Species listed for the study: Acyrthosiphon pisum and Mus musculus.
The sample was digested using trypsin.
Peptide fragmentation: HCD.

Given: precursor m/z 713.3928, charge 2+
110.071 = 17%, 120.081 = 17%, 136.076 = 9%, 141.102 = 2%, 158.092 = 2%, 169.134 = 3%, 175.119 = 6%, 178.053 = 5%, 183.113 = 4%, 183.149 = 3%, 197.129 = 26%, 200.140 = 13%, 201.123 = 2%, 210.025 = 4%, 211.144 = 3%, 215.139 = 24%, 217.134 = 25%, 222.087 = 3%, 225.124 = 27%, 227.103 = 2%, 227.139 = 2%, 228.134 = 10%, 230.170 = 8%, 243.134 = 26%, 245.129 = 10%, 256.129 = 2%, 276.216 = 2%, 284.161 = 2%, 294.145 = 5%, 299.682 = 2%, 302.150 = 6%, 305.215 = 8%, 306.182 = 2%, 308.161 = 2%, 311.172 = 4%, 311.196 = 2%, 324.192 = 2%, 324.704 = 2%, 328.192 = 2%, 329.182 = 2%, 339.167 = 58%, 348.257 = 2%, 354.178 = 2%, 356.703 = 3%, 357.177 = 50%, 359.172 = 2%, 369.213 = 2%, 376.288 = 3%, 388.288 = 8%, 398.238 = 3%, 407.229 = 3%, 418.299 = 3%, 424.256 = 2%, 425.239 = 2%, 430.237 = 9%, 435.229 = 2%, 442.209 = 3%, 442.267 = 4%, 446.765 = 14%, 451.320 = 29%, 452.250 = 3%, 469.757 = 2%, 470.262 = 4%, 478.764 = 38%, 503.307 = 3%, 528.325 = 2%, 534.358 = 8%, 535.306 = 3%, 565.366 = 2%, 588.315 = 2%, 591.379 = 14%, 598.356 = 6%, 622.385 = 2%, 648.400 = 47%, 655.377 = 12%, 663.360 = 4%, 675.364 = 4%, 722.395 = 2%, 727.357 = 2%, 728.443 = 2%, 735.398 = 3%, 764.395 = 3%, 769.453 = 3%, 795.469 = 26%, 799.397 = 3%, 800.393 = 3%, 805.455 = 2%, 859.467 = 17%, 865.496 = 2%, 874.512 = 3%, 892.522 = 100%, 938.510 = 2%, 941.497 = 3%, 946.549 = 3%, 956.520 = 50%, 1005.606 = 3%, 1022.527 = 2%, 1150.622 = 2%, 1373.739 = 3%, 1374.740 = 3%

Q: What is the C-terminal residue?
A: Lysine (K)

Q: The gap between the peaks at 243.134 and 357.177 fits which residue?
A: With a residue mass of 114.043, asparagine (N) matches the gap of 114.043.

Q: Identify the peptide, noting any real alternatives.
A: {"ELNLPFGGM[Oxidation]K[TMTpro]": "confident"}

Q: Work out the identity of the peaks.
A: 120.081 (imm F), 183.149 (internal LP-CO), 200.140 (internal LN-CO), 211.144 (internal LP), 215.139 (a2), 217.134 (internal PF-CO), 225.124 (b2-H2O), 228.134 (internal LN), 243.134 (b2), 245.129 (internal PF), 302.150 (internal PFG), 305.215 (intact tag), 329.182 (a3), 339.167 (b3-H2O), 357.177 (b3), 359.172 (internal PFGG), 398.238 (y5-CH4SO++), 430.237 (y5++), 442.267 (a4), 446.765 (y6-CH4SO++), 451.320 (y1), 452.250 (b4-H2O), 470.262 (b4), 478.764 (y6++), 503.307 (y7-CH4SO++), 534.358 (y2-CH4SO), 535.306 (y7++), 591.379 (y3-CH4SO), 598.356 (y2), 648.400 (y4-CH4SO), 655.377 (y3), 795.469 (y5-CH4SO), 859.467 (y5), 892.522 (y6-CH4SO), 956.520 (y6), 1005.606 (y7-CH4SO)

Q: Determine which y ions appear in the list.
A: y1, y2, y3, y5, y6 and y7.

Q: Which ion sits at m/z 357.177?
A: The peak at m/z 357.177 is b3: the first 3 residues (ELN), charge 1+.

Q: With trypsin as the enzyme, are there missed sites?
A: No missed sites.

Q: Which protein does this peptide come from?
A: 2-aminomuconic semialdehyde dehydrogenase (Aldh8a1, Q8BH00, Mus musculus), residues 452 to 461.